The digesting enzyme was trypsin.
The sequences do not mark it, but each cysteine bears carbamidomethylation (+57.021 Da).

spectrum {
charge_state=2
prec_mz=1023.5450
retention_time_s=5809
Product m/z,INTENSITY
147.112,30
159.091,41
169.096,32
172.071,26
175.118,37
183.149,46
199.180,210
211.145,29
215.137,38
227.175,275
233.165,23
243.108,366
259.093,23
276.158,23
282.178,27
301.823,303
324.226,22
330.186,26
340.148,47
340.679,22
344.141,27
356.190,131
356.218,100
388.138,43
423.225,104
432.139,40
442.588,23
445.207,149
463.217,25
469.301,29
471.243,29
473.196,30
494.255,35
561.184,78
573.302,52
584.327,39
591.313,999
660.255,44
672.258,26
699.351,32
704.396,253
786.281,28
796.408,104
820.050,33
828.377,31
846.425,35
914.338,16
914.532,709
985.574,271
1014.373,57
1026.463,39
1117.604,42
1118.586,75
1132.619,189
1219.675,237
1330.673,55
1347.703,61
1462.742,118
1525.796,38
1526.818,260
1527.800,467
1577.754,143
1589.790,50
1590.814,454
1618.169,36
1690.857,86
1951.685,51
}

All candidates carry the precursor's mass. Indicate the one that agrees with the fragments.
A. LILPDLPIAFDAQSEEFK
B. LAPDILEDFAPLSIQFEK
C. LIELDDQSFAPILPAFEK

C, that is, LIELDDQSFAPILPAFEK.

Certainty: 99%
Interpreted peaks:
  147.112 y1
  169.096 int(AP)
  183.149 int(PI-CO)
  199.180 a2
  211.145 int(PI)
  227.175 b2
  276.158 y2
  282.178 int(API)
  324.226 int(PIL)
  356.218 b3
  423.225 y3
  445.207 int(PAFE)
  469.301 b4
  471.243 int(IELD)
  494.255 y4
  573.302 y5-H2O
  584.327 b5
  591.313 y5
  699.351 b6
  704.396 y6
  914.532 y8
  985.574 y9
  1132.619 y10
  1219.675 y11
  1462.742 y13
  1577.754 y14
  1690.857 y15